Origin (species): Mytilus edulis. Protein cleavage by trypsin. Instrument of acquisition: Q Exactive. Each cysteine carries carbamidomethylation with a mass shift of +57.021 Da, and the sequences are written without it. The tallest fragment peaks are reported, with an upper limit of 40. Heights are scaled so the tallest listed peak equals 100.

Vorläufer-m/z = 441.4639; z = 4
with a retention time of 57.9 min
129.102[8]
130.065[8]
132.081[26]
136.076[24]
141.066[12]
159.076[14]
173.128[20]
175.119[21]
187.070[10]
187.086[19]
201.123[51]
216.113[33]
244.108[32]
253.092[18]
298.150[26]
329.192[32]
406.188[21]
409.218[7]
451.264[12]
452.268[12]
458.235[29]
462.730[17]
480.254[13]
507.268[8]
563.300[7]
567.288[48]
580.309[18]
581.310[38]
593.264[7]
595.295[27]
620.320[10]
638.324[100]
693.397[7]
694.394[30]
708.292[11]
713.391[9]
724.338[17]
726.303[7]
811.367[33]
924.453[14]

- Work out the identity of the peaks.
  {"y1 +R": 175.12, "y3 +GP": 329.19, "y4 +E": 458.24, "y5 +H": 595.30, "y5 2+": 298.15, "y6 +E": 724.34, "y7 +S": 811.37, "y7 2+": 406.19, "y8 +L": 924.45, "y8 2+": 462.73, "b7": 726.30, "b7-H2O": 708.29, "a2": 201.12}

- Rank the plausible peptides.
  DIDHGTSILSEHEGPR
Match probability: 99%